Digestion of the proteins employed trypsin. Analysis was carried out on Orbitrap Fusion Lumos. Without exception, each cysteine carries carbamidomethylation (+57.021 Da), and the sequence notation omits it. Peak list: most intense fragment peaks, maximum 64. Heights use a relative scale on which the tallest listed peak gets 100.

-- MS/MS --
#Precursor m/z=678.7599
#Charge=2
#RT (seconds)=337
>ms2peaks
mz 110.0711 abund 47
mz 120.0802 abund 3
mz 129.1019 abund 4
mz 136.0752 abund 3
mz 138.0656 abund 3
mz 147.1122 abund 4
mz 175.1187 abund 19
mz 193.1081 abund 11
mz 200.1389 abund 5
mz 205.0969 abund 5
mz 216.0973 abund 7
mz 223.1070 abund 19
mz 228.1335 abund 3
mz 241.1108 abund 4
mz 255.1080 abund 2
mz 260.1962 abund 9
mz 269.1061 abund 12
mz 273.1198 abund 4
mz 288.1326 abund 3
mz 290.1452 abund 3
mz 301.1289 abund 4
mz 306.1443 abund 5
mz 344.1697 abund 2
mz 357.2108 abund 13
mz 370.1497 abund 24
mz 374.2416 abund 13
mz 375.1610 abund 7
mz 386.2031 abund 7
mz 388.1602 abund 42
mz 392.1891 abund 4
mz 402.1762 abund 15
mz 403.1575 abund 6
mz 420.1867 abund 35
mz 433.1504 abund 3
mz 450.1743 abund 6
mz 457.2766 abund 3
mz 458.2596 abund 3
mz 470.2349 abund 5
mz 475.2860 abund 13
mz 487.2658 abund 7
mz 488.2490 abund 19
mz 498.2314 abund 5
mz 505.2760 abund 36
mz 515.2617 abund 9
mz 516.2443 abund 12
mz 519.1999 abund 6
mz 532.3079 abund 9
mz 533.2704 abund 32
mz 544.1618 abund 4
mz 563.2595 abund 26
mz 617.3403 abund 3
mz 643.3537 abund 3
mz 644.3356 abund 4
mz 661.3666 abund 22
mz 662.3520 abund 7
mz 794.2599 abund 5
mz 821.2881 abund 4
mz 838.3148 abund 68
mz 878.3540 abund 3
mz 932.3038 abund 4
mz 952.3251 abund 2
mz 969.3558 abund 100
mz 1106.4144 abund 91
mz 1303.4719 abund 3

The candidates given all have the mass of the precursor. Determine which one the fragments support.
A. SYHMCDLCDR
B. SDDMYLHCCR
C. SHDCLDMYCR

A
Matched b and y ions by option: 10 for A, 1 for B and 1 for C.

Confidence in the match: very strong, 99%
Matched peaks:
969.3558,y7
1106.4144,y8
838.3148,y6
110.0711,imm H
388.1602,b3
563.2595,y4
370.1497,b3-H2O
223.1070,a2
175.1187,y1
269.1061,int HM
519.1999,b4
450.1743,y3
794.2599,b6
273.1198,y2-NH3
544.1618,int HMCD
821.2881,y6-NH3
301.1289,int YH
241.1108,int HM-CO
433.1504,y3-NH3
136.0752,imm Y
290.1452,y2
952.3251,y7-NH3